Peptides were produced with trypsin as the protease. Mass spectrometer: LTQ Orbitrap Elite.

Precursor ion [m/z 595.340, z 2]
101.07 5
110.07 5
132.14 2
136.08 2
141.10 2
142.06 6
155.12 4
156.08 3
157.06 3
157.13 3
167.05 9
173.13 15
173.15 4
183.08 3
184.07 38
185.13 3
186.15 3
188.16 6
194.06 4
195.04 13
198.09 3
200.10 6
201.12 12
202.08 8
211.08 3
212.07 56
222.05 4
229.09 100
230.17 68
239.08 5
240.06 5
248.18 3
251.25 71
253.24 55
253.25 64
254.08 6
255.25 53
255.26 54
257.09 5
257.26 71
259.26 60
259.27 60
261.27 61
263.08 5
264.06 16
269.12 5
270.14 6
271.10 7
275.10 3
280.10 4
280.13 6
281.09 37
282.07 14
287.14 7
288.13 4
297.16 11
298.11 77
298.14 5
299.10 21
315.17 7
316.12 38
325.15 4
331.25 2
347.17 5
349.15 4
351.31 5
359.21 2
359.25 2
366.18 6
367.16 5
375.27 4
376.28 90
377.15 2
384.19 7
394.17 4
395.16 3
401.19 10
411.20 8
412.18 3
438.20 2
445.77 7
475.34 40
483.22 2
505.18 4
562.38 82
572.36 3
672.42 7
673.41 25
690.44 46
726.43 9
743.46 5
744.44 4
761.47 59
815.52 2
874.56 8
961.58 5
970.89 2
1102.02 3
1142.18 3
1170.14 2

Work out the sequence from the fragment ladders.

The precursor at m/z 595.340, charge 2+, has a neutral mass of 1188.665 Da.

Reading from the C-terminal end, the y series starts at water plus a proton (19.018):
y1 376.28: +357.26 = K(+229.16)
y2 475.34: +99.06 = V
y3 562.38: +87.04 = S
y4 690.44: +128.06 = Q
y5 761.47: +71.03 = A
y6 874.56: +113.09 = L/I
y7 961.58: +87.02 = S
From the last y ion to the whole peptide (MH+): 228.09 = possibly D + L/I, or E + V, or M + P, or N + N (order not shown)

b series, read from the N-terminus, starting from a proton (1.007):
b2 229.09: +228.08 = possibly M + P, or N + N (order not shown)
b3 316.12: +87.03 = S

The steps fix [228.08]SLAQSVK[TMT6plex], where a mass stands for residues that they leave open. Leu and Ile weigh the same, so both are written L.

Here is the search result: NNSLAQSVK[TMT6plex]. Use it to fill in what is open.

228.08 = NN (calculated 228.086)
Peptide mass: 1188.667 Da (calculated).

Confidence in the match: very strong
Assigned peaks:
376.28: y1
475.34: y2
562.38: y3
690.44: y4
761.47: y5
874.56: y6
961.58: y7
229.09: b2
316.12: b3
359.25: y1-NH3
672.42: y4-H2O
673.41: y4-NH3
743.46: y5-H2O
744.44: y5-NH3
211.08: b2-H2O
212.07: b2-NH3
298.11: b3-H2O
299.10: b3-NH3
411.20: b4-H2O
412.18: b4-NH3
483.22: b5-NH3
288.13: a3
269.12: AQS-H2O internal
287.14: AQS internal
297.16: NSL-H2O internal
315.17: NSL internal
101.07: imm(Q)
230.17: cleaved tag